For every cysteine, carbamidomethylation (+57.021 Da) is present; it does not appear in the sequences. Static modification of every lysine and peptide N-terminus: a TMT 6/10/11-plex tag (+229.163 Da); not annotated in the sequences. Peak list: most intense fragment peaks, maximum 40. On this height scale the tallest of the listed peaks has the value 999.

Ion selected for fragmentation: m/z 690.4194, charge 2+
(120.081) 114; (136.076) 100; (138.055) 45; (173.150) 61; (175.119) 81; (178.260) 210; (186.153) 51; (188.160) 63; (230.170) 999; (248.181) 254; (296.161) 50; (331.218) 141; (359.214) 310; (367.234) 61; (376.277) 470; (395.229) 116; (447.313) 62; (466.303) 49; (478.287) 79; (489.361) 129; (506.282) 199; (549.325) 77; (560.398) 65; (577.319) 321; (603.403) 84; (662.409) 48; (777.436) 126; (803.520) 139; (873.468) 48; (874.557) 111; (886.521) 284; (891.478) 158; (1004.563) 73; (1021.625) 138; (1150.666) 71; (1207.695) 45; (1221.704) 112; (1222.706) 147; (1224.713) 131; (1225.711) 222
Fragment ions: 120.08 = F immonium, 230.17 = cleaved tag, 331.22 = a1, 359.21 = b1, 376.28 = y1, 478.29 = a2, 489.36 = y2, 506.28 = b2, 549.33 = a3, 577.32 = b3, 603.40 = y3, 777.44 = b5, 803.52 = y5, 873.47 = b6-18, 874.56 = y6, 891.48 = b6, 1004.56 = b7, 1021.63 = y7
Match: EFALSNLK (confidence 99%)
PTMs: only the fixed ones
Chemical formula: C58[13C]8H108N12[15N]2O17
Monoisotopic mass: 1378.8226 Da
Explained intensity: 61%
Bonds covered: 6 of 7
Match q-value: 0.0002
Organism: Cricetulus griseus
Precursor neutral mass: 1378.824 Da

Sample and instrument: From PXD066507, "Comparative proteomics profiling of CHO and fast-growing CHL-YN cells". Organism: Cricetulus griseus. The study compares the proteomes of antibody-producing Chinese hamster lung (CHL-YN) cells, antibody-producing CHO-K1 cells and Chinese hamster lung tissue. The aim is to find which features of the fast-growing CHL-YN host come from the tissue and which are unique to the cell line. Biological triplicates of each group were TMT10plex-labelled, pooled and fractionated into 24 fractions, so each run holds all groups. Sample details: tmt channels: CHO-K1-IgG cells, CHL-YN-IgG cells, lung tissue (triplicates); fraction: 12. Protease used: trypsin. Measured on Orbitrap Fusion Lumos (HCD).